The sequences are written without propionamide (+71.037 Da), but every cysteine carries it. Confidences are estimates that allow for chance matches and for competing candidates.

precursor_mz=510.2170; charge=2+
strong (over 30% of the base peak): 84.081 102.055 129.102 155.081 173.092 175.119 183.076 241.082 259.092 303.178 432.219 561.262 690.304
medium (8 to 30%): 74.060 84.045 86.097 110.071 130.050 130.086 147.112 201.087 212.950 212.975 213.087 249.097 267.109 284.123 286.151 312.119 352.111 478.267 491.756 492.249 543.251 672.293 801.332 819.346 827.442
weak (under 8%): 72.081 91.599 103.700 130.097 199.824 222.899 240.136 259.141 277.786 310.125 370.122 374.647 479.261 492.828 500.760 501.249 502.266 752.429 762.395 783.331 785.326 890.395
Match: EAEEEEQR (prob. 0.99)
PTMs: none | Monoisotopic mass: 1018.4203 Da | Error: -0.9 ppm | Intensity explained: 59% | Cleavages seen: 6 of 7 | Species: Bos taurus | Measured neutral mass: 1018.419 Da | Stretches of unproven order: E1-A2
Ion assignments: 84.045 is Imm-E-H2O, 102.055 is a_1, 173.092 is a_2, 175.119 is y_1, 183.076 is b_2-H2O, 201.087 is b_2, 241.082 is int. EE-H2O, 259.092 is int. EE, 286.151 is y_2-NH3, 303.178 is y_2, 312.119 is b_3-H2O, 432.219 is y_3, 543.251 is y_4-H2O, 561.262 is y_4, 672.293 is y_5-H2O, 690.304 is y_5, 801.332 is y_6-H2O, 819.346 is y_6

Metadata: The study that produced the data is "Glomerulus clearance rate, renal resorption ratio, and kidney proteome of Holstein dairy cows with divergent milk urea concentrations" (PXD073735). Source species: Bos taurus. Experimental condition: strain: German Holstein; material: kidney cortex and medulla; medium: total mixed ration, 15% crude protein. The digesting enzyme was trypsin. Spectra from Q Exactive HF.